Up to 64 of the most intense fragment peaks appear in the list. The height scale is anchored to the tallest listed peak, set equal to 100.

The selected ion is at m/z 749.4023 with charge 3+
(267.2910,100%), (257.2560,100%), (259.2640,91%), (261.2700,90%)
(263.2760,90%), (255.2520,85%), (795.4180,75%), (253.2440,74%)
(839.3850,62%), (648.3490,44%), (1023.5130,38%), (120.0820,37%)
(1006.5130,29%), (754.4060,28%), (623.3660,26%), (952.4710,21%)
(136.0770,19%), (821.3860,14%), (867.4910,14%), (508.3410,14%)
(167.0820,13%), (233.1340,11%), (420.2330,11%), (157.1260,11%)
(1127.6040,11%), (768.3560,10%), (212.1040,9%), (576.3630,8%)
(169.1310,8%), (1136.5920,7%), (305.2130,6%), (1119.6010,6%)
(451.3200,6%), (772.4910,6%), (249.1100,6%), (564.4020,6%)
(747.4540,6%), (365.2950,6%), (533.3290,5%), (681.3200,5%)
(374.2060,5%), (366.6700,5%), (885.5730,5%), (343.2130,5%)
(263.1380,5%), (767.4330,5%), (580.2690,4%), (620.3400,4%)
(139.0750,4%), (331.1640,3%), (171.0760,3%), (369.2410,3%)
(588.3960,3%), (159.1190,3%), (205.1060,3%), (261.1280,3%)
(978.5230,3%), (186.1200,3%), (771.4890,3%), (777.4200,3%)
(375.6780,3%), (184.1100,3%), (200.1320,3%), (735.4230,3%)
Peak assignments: 451.3200 y1; 508.3410 y2; 623.3660 y3; 754.4060 y4; 867.4910 y5; 1127.6040 y7; 533.3290 b2; 648.3490 b3; 795.4180 b4; 1006.5130 b6; 1119.6010 b7; 978.5230 a6; 374.2060 LPY internal; 120.0820 imm. F; 136.0770 imm. Y; 305.2130 intact tag
Match: [+304.2071]-DLDFPNLPYLMDGK[+304.2071], probability 0.99
Precursor error: -4.4 ppm; Explained intensity: 25%; Backbone bonds with an ion: 10 of 13; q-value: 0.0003

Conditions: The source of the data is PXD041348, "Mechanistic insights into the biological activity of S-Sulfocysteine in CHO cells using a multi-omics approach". The sample originates from Cricetulus griseus. Sample details: run type: fraction series; strain: CHO-K1 GS; material: cells; extract: tryptic peptides, high pH reversed-phase fraction; fraction: fraction 3. Digestion was done with trypsin. Instrument = timsTOF Pro.